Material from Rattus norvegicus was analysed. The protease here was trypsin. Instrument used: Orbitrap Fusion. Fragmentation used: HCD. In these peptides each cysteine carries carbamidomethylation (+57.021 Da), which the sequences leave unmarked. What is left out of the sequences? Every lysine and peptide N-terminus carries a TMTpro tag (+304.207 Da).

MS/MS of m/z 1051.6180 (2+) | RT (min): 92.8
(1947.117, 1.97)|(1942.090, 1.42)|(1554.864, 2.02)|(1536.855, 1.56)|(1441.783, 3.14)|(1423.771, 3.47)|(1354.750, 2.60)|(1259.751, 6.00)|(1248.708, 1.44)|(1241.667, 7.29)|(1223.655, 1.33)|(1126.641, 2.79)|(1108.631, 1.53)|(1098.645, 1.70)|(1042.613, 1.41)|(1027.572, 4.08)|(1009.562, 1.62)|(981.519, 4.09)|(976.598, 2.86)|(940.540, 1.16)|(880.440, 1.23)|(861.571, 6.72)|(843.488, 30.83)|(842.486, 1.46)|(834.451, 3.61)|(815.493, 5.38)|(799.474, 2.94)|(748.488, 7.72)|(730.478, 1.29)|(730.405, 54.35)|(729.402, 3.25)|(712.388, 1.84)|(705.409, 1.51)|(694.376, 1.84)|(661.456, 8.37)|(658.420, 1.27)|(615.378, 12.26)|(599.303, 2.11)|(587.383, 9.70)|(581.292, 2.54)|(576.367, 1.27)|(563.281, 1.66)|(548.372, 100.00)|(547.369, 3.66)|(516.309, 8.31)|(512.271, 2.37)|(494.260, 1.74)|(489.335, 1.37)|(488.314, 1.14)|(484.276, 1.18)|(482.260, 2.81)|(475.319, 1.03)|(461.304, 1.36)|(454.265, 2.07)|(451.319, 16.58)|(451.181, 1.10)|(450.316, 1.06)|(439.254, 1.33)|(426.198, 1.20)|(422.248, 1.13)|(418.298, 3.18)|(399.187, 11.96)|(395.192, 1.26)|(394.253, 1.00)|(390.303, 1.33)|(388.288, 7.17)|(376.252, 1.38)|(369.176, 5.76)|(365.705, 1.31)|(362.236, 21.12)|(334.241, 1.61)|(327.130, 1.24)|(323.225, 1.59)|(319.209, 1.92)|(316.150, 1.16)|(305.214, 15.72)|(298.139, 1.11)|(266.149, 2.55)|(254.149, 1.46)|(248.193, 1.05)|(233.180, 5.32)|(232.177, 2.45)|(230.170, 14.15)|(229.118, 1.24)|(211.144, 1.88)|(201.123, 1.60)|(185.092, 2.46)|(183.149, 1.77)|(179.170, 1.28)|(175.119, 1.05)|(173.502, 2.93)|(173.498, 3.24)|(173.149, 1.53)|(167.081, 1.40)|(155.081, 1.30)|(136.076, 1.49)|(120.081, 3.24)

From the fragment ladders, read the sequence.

The neutral mass calculated from the precursor m/z 1051.6180 and charge 2+ is 2101.221 Da.

The y ions, taken from the C-terminus, build up from water plus a proton (19.018):
y1 451.319: +432.301 = K(+304.21)
y2 548.372: +97.053 = P
y3 661.456: +113.084 = L/I
y4 748.488: +87.032 = S
y5 861.571: +113.083 = L/I
y6 976.598: +115.027 = D
y 1259.751: +283.153 = residues left unassigned
From the end of the y ladder to the whole peptide (MH+): 842.48 = residues left unassigned

b-ion ladder, read starting at the N-terminus, from a single proton (1.007):
b1 362.236: +361.229 = G with the terminal +304.21
b3 516.309: +154.073 = maybe G + P; order not shown
b4 615.378: +99.069 = V
b5 730.405: +115.027 = D
b6 843.488: +113.083 = L/I
b7 940.540: +97.052 = P
b8 1027.572: +87.032 = S
b9 1126.641: +99.069 = V
b10 1241.667: +115.026 = D
b11 1354.750: +113.083 = L/I
b12 1441.783: +87.033 = S
b13 1554.864: +113.081 = L/I
Last b ion to whole peptide (MH+, less water): 529.35 = maybe K(+304.21) + P; order not shown

Sequence with mass gaps: G{154.073}VDLPSVDLSLPK. L stands for leucine or isoleucine, which have the same mass.

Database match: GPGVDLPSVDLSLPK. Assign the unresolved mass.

Gap 154.073 -> PG (154.074)
Calculated mass 2101.228 Da; observed 2101.221 Da.

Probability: 0.99
Fragment assignments: 451.319 -> y1; 548.372 -> y2; 661.456 -> y3; 748.488 -> y4; 861.571 -> y5; 976.598 -> y6; 1259.751 -> y9; 362.236 -> b1; 516.309 -> b3; 615.378 -> b4; 730.405 -> b5; 843.488 -> b6; 940.540 -> b7; 1027.572 -> b8; 1126.641 -> b9; 1241.667 -> b10; 1354.750 -> b11; 1441.783 -> b12; 1554.864 -> b13; 730.478 -> y4-H2O; 712.388 -> b5-H2O; 1009.562 -> b8-H2O; 1108.631 -> b9-H2O; 1223.655 -> b10-H2O; 1423.771 -> b12-H2O; 1536.855 -> b13-H2O; 334.241 -> a1; 488.314 -> a3; 587.383 -> a4; 815.493 -> a6; 1098.645 -> a9; 1042.613 -> precursor-H2O 2+; 155.081 -> internal PG; 167.081 -> internal PS-H2O; 183.149 -> internal LP-CO; 185.092 -> internal PS; 201.123 -> internal LS; 211.144 -> internal LP; 229.118 -> internal DL; 254.149 -> internal PGV; 298.139 -> internal DLS-H2O; 316.150 -> internal DLS; 369.176 -> internal PGVD; 399.187 -> internal PSVD; 482.260 -> internal PGVDL; 512.271 -> internal PSVDL; 599.303 -> internal PSVDLS; 305.214 -> tag ion